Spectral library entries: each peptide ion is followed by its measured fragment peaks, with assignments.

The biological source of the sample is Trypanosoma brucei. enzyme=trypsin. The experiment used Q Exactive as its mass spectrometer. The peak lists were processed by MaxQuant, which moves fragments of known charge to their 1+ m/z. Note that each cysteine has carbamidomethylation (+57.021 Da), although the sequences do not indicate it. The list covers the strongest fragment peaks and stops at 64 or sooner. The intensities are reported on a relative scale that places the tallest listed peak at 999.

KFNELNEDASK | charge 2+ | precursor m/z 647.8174
101.071 73
101.108 58 a1
102.056 165 imm. E
105.066 74
110.072 170
120.081 165 imm. F
129.103 939 y1-H2O
130.087 110 y1-NH3
136.076 39
147.113 255 y1
155.082 100
158.093 33
159.077 34
173.093 43
175.120 163
181.061 30
183.077 30
185.165 31
201.088 28
216.098 130
216.135 77 y2-H2O
231.150 73
234.146 191 y2
244.093 53
259.093 31
276.102 386
276.171 28 b2
288.203 53
305.184 156 y3
363.134 47
404.227 27
420.207 118 y4
486.797 62
510.304 61
515.673 87
522.477 91
532.286 132
543.306 80
546.926 74
556.363 68
560.749 95
566.227 107
580.909 72
588.025 67
588.543 78
627.008 83
630.297 89
631.354 81
632.345 63 b5
639.310 123 precursor-NH3++
644.328 46
663.292 117 y6
731.307 45
759.406 33
776.376 131 y7
905.422 30 y8
906.432 31 y8 13C
990.459 106 b8
1019.464 324 y9
1061.485 113 b9
1078.492 63
1166.538 210 y10
1167.526 97
1294.629 999 precursor
Est. probability: 99%

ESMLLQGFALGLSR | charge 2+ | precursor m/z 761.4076
102.056 93 a1
104.054 210 imm. M
110.072 165
120.081 103 imm. F
129.103 51
136.076 73
147.113 52
159.113 44
171.077 50
175.120 108 y1
183.113 50
189.088 45 a2
199.072 135 b2-H2O
199.181 59 internal LL-CO
200.140 327
212.104 53
217.082 175 b2
217.137 47
227.176 61 internal LL
228.135 115
242.150 50 internal LQ
243.134 58
245.130 84
262.151 451 y2
283.105 49
297.121 42
301.115 46
312.102 72
330.113 433 b3-H2O
332.162 66 internal SML
348.123 325 b3
415.198 86
432.258 185 y4
433.212 68 a4
443.198 135 b4-H2O
461.208 112 b4
545.342 118 y5
551.258 56
556.278 53 b5-H2O
577.294 56
616.379 199 y6
666.277 46
724.365 158
763.447 146 y7
767.399 45
771.304 55
779.368 187
815.326 85
820.470 976 y8
839.391 94
878.441 229
913.499 131
930.516 45 y9-H2O
931.508 240 y9-NH3
944.367 96
948.528 999 y9
997.459 192
1026.575 49
1045.415 72
1061.612 653 y10
1073.414 320
1158.501 45
1174.697 148 y11
1186.500 102
Est. probability: 99%

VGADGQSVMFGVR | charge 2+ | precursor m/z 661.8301
101.072 65 imm. Q
119.082 70
120.081 55 imm. F
129.066 84 internal GA
129.103 128 a2
136.076 108
147.113 23
157.098 452 b2
158.091 24 y1-NH3
159.092 22
169.097 23
173.056 28 internal DG
175.119 212 y1
183.113 76
186.088 54 internal GQ
187.072 39 internal AD
190.082 32
228.134 118 b3
234.091 22
244.094 123 internal GAD
249.160 63
262.086 92
274.188 24 y2
297.155 41
301.115 98 internal DGQ
318.142 41
331.210 217 y3
343.162 129 b4
400.185 23 b5
411.164 29
417.211 37
429.174 40
453.239 22 y8-H2O++
478.278 240 y4
528.243 31 b6
575.334 26
590.324 25
592.289 41 y5-NH3
597.258 34 b7-H2O
609.319 559 y5
708.386 330 y6
719.368 85
777.400 34
795.420 999 y7
802.461 68
832.451 57
906.447 44 y8-NH3
923.479 229 y8
947.483 116
963.481 52 y9-NH3
964.471 31
977.512 42
980.499 579 y9
1048.522 37
1060.566 130
1078.502 69 y10-NH3
1095.527 410 y10
1166.568 119 y11
1205.555 30
1205.579 31 y12-H2O
1223.584 257 y12
1304.638 42
1601.813 103
1714.875 40
Est. probability: 99%

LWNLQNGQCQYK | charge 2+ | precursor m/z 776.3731
101.071 96 imm. Q
102.055 43
110.072 105
120.081 183
129.103 369 y1-H2O
130.065 106
130.086 159 y1-NH3
132.081 135
136.076 348 imm. Y
141.102 920
147.113 287 y1
155.082 41
159.077 39
159.092 333 imm. W
170.059 72
173.092 49
175.119 134
183.113 46
185.092 36
185.129 50
187.087 210
200.140 234 internal NL-CO
201.122 41
228.135 135 internal NL
233.127 39
248.161 104
272.176 644 a2
284.103 133
289.096 112 internal QC
300.171 999 b2
301.129 254 internal WN
310.176 156 y2
356.191 108 internal NLQ
405.178 42
414.214 833 b3
421.210 65 y3-NH3
438.235 73 y3
499.304 36 a4
527.297 96 b4
571.192 41
598.266 309 y4
726.335 36
767.865 45 precursor-NH3++
768.391 36
783.346 422 y6
797.409 42
880.361 159 y7-NH3
891.444 41
897.387 777 y7
900.417 46
921.457 85
991.392 83
1007.441 109
1008.425 466 y8-NH3
1025.447 406 y8
1075.488 101
1138.535 410 y9
1235.542 171 y10-NH3
1252.576 579 y10
1254.557 81
1263.536 36
1291.557 104
1388.626 144
1423.752 73
Est. probability: 99%